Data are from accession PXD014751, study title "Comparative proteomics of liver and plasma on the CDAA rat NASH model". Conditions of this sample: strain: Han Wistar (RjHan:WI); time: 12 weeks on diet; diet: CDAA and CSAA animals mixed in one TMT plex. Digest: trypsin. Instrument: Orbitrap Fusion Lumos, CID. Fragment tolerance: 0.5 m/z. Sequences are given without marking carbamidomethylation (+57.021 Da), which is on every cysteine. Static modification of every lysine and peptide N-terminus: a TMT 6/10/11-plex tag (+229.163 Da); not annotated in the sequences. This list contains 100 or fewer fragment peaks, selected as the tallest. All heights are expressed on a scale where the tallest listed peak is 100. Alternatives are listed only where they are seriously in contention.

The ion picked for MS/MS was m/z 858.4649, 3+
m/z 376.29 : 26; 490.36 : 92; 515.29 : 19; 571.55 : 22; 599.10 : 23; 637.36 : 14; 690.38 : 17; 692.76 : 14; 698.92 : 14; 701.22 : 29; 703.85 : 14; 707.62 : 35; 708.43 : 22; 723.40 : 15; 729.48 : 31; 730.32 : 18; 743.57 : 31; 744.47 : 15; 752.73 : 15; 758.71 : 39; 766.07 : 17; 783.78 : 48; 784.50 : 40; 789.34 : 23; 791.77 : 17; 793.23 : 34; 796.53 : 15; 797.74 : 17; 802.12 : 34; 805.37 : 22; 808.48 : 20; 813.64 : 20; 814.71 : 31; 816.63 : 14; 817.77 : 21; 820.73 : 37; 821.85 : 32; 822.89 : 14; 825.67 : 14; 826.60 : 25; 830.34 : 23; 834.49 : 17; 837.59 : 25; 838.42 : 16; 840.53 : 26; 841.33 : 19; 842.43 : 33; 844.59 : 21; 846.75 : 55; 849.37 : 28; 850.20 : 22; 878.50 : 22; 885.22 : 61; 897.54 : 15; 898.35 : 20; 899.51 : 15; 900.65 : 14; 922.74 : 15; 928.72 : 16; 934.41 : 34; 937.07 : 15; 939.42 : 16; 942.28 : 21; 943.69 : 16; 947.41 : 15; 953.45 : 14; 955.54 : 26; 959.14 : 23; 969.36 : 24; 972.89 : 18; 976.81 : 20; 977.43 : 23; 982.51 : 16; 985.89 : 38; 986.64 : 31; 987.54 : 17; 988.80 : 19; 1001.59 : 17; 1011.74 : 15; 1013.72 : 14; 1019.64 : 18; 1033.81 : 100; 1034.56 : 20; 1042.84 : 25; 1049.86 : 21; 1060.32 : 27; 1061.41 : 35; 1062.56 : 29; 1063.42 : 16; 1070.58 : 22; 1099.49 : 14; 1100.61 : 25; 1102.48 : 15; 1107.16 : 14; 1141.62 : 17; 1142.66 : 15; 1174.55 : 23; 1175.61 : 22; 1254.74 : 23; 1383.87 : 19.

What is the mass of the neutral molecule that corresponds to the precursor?
Subtract 1.00728 from the m/z and multiply the result by 3: 2572.373 Da.

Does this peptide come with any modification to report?
No modifications to list.

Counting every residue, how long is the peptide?
Residue count: 19.

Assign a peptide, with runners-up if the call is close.
TPMGIILDALEQQEDSINK
Confidence in the match: 99%
Competing matches: none found

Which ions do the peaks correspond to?
  376.29 y1
  490.36 y2
  571.55 b9²⁺
  690.38 y4
  729.48 b5
  730.32 b5 M+1
  752.73 y11²⁺
  805.37 y5
  820.73 b13²⁺
  842.43 b6
  885.22 b14²⁺
  934.41 y6
  955.54 b7
  985.89 b16²⁺
  1033.81 b17-H2O²⁺
  1042.84 b17²⁺
  1070.58 b8
  1099.49 b18²⁺
  1141.62 b9
  1142.66 b9 M+1
  1254.74 b10
  1383.87 b11

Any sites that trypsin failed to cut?
None were missed.

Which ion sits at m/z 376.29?
m/z 376.29 corresponds to y1, i.e. the last residue (K), charge 1+.